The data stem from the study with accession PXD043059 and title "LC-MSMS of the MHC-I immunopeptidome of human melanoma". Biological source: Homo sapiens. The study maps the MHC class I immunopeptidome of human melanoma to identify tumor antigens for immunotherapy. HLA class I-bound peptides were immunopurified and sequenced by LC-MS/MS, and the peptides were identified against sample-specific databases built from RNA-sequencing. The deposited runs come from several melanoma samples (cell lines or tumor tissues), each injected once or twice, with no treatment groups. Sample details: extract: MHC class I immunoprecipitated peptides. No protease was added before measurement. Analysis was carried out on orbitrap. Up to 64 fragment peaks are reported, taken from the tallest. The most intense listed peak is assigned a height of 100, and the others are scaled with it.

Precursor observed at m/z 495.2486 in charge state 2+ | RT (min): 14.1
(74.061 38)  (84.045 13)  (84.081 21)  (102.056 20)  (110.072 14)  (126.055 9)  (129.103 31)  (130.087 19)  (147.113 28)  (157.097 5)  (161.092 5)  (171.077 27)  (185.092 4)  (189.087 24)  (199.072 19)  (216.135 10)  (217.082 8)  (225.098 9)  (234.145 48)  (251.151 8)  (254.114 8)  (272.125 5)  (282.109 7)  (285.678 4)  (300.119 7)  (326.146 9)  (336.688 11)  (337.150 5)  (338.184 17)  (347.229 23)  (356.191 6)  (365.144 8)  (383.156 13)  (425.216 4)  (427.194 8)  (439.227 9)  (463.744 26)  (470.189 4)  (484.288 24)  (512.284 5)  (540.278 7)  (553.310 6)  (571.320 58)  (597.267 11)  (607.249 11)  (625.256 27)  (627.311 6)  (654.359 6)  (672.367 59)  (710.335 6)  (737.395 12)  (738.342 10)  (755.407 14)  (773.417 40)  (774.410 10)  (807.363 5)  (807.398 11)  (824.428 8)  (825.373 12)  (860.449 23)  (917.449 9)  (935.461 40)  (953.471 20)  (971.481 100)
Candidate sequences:
* ESTTSHISK, probability 0.99
Mass error: +0.1 ppm
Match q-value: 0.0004
Protein: Paxillin (PXN, P49023)
Position in protein: 12-20
Protein's organism: Homo sapiens
Order not shown by the fragments: none
Fragment ions: 74.061 immonium T; 84.045 immonium E-H2O; 84.081 immonium K-NH3; 102.056 a1+; 110.072 immonium H; 129.103 y1-H2O+; 130.087 y1-NH3+; 147.113 y1+; 189.087 a2+; 199.072 b2-H2O+; 216.135 y2-H2O+; 217.082 b2+; 225.098 int. SH; 234.145 y2+; 251.151 int. HI; 300.119 b3-H2O+; 326.146 int. TSH; 336.688 y6++; 338.184 int. SHI; 347.229 y3+; 425.216 int. SHIS; 427.194 int. TTSH; 439.227 int. TSHI; 484.288 y4+; 553.310 y5-H2O+; 571.320 y5+; 625.256 b6-H2O+; 654.359 y6-H2O+; 672.367 y6+; 738.342 b7-H2O+; 755.407 y7-H2O+; 773.417 y7+; 825.373 b8-H2O+; 860.449 y8+